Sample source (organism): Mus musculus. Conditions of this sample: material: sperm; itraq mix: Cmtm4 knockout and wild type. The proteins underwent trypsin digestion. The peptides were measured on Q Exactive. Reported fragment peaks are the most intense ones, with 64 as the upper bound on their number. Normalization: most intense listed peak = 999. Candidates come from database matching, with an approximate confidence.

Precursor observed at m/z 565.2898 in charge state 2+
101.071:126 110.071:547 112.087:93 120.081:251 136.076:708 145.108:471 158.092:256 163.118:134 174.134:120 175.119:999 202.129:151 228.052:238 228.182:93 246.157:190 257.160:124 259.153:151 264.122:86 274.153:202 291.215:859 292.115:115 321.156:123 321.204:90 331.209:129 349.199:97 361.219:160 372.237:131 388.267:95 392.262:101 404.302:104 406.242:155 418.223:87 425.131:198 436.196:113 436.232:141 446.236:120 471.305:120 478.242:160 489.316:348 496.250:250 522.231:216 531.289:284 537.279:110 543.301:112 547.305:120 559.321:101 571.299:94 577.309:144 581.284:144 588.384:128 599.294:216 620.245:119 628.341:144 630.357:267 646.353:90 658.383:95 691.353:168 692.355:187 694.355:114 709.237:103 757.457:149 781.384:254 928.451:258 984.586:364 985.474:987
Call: [iTRAQ4plex]-GFSYLNER
How sure: 0.99
Mods: an iTRAQ 4-plex tag on the N-terminus | Formula: C48[13C]3H76N13[15N]O15 | Calculated monoisotopic mass: 1128.5686 Da | Explained intensity: 35% | Bonds covered: 5 of 7 | Organism: Mus musculus | Precursor neutral mass: 1128.565 Da
Peak labels:
101.071 126 ?
110.071 547 ?
112.087 93 immonium R-NH3
120.081 251 immonium F
136.076 708 immonium Y
145.108 471 cleaved tag
158.092 256 y1-NH3
163.118 134 ?
174.134 120 a1
175.119 999 y1
202.129 151 b1
228.052 238 ?
228.182 93 ?
246.157 190 ?
257.160 124 ?
259.153 151 ?
264.122 86 ?
274.153 202 ?
291.215 859 ?
292.115 115 ?
321.156 123 ?
321.204 90 a2
331.209 129 ?
349.199 97 b2
361.219 160 ?
372.237 131 ?
388.267 95 ?
392.262 101 ?
404.302 104 ?
406.242 155 ?
418.223 87 b3-H2O
425.131 198 ?
436.196 113 ?
436.232 141 b3
446.236 120 ?
471.305 120 ?
478.242 160 ?
489.316 348 ?
496.250 250 ?
522.231 216 ?
531.289 284 y4
537.279 110 ?
543.301 112 ?
547.305 120 ?
559.321 101 ?
571.299 94 a4
577.309 144 ?
581.284 144 b4-H2O
588.384 128 ?
599.294 216 b4
620.245 119 ?
628.341 144 ?
630.357 267 ?
646.353 90 ?
658.383 95 ?
691.353 168 ?
692.355 187 ?
694.355 114 y5
709.237 103 ?
757.457 149 ?
781.384 254 y6
928.451 258 y7
984.586 364 ?
985.474 987 ?